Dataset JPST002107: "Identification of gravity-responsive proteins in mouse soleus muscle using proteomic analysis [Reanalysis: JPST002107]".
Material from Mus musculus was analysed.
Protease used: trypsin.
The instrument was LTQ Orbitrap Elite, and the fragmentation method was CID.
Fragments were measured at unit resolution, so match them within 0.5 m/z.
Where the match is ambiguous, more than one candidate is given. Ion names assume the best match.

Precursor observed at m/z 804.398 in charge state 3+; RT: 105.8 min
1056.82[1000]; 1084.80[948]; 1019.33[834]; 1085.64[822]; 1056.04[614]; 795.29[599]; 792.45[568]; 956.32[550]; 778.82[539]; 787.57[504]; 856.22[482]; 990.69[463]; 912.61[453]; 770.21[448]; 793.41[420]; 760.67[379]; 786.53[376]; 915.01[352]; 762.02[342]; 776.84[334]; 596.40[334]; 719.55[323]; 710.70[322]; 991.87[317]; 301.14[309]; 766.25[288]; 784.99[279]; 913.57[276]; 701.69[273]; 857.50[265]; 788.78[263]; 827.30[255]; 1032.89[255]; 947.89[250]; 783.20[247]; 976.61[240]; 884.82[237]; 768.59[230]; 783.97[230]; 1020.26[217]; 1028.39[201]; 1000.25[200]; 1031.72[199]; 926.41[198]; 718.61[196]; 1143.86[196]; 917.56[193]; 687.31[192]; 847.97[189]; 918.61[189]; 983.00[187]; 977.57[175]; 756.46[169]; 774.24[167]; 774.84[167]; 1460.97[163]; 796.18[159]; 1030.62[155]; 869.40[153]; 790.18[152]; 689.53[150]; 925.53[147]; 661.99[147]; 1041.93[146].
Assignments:
- 976.61: y9+
- 774.24: b7+
- 596.40: b11++
- 661.99: b12++
- 718.61: b13++
- 856.22: b15++
- 912.61: b16++
- 1028.39: b19++
- 1084.80: b20++
- 756.46: b7-H2O+
- 827.30: b8-H2O+
- 990.69: b18-H2O++
- 956.32: b17++ or b9-NH3+
- 977.57: y9+ iso1
Proposed peptide: [+57.0215]-VAMQDATAQM[+15.9949]AMLQFISSGLPK (0.20) or [+57.0215]-VAMQDATAQMAM[+15.9949]LQFISSGLPK (0.15)
Positional isomers that this scan does not fully resolve.